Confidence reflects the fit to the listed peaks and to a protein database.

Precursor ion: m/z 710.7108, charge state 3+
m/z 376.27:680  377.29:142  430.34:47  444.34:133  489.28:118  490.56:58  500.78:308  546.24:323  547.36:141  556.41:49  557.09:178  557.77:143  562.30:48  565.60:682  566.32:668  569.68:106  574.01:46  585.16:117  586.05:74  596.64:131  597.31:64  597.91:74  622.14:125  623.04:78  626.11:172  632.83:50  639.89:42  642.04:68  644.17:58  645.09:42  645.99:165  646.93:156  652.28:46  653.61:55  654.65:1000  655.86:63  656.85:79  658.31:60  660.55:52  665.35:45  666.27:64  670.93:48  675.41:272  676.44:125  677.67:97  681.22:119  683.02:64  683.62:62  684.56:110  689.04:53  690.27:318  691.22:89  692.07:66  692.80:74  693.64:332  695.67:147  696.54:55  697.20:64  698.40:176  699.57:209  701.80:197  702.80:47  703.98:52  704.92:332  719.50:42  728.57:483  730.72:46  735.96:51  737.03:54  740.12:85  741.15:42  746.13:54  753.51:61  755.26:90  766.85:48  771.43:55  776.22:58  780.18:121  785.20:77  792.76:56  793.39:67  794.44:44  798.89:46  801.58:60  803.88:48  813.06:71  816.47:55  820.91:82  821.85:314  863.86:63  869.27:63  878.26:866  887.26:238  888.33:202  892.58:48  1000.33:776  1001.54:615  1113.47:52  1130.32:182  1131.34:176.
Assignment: [TMT6plex]-SFEFFLPDNEEGLK[TMT6plex] - 99%
Mods: a TMT 6/10/11-plex tag on the N-terminus and a TMT 6/10/11-plex tag on K14
Formula: C94[13C]8H150N18[15N]2O29
Calculated mass: 2129.1087 Da
Precursor error: +0.9 ppm
Share of listed intensity explained: 46%
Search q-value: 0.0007
From protein: 6-phosphofructo-2-kinase/fructose-2,6-bisphosphatase 4 (Pfkfb4, Q6DTY7)
Protein positions: 88-101
Protein's organism: Mus musculus
Marked peaks: 654.65: b9-H2O++, 878.26: b13++, 1000.33: b6, 565.60: y8++, 376.27: y1, 728.57: b10++, 704.92: precursor-H2O+++, 546.24: y3, 821.85: b12++, 675.41: y4, 887.26: b5, 1130.32: y8, 695.67: y10++, 377.29: y1 iso1, 547.36: y3 iso1, 622.14: y9++, 676.44: y4 iso1, 489.28: y2, 740.12: b4, 741.15: b4 iso1

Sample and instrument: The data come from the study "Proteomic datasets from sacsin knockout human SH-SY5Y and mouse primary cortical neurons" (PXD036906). Species: Mus musculus. The peptides come from proteins digested with trypsin. The technique used to fragment the peptides was CID. Fragment tolerance: 0.5 m/z.